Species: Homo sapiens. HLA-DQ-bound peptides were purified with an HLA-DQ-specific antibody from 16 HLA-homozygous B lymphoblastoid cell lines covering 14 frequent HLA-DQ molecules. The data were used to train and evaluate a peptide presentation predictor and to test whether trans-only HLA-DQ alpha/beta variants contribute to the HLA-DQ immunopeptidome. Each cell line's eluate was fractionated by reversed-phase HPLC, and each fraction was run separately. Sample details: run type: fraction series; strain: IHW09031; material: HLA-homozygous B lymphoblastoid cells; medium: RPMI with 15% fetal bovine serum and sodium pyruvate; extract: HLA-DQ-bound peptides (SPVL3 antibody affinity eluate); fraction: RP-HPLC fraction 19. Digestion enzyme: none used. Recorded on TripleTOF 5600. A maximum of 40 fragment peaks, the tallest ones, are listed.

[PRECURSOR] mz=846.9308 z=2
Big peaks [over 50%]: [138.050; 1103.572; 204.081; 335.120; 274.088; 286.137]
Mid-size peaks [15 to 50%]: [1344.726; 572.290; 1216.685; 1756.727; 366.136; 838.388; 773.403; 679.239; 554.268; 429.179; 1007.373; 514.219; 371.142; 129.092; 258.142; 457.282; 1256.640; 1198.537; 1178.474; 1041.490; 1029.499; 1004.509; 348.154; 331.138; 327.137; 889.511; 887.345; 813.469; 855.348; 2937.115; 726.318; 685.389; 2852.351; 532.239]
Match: DVAFVKDQTVIQNTD
Estimated probability: 90%
Other possibilities: none
Chemical formula: C73H117N19O27 | Monoisotopic mass: 1691.8366 Da | Error: +6.2 ppm | Intensity explained: 23% | Bond coverage: 5 of 14 | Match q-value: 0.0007 | Source protein: Serotransferrin (TF, Q29443) | Protein positions: 555-569 | Species: Bos taurus
Fragment ions: 258.142 a3; 286.137 b3; 331.138 y3-18; 838.388 prec-17^2+; 1004.509 b9; 1103.572 b10; 1216.685 b11; 1344.726 b12